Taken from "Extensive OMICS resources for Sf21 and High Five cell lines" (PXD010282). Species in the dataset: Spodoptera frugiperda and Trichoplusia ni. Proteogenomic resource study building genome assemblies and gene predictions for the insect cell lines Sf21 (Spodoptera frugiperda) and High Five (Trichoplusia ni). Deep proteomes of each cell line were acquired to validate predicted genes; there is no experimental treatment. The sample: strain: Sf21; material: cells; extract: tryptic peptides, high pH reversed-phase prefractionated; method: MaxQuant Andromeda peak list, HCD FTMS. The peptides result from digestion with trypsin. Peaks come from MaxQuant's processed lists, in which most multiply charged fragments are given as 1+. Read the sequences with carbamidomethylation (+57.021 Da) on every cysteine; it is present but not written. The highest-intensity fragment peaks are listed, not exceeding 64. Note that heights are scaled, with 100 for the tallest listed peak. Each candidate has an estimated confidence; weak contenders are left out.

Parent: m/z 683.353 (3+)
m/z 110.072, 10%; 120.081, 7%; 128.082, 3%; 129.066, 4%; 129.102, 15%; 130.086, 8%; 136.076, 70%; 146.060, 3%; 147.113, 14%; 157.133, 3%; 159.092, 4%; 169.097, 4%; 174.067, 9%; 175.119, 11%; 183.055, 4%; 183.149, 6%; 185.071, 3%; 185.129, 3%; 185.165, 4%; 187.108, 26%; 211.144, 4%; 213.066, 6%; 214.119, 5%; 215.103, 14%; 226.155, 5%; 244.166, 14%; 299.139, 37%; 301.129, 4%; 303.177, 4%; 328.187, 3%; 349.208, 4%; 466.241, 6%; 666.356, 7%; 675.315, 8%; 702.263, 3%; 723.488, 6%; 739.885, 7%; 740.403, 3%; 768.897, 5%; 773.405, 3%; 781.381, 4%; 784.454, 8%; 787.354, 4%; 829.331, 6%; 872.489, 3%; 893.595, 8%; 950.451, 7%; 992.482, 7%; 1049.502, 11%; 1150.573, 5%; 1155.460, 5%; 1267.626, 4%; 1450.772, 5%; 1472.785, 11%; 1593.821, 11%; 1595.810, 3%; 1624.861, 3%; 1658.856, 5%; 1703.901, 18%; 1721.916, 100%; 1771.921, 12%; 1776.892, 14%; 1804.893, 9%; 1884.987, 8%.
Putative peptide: YYPSRDEEDAVIRPLPK - 90%
PTMs: none
Calculated mass: 2047.0375 Da
Matched intensity: 55%
Backbone bonds with an ion: 7 of 16
Order not fixed by the main ion series: S4-D9, A10-V11, I12-L15
Identified fragments:
147.11 → y1
244.17 → y2
723.49 → y6
893.60 → y8
1624.86 → y14
1721.92 → y15
1884.99 → y16
1155.46 → b9
1804.89 → b15
129.10 → y1-H2O
130.09 → y1-NH3
226.16 → y2-H2O
1703.90 → y15-H2O
299.14 → a2
1776.89 → a15
183.15 → internal-PL-CO
211.14 → internal-PL
136.08 → immonium Y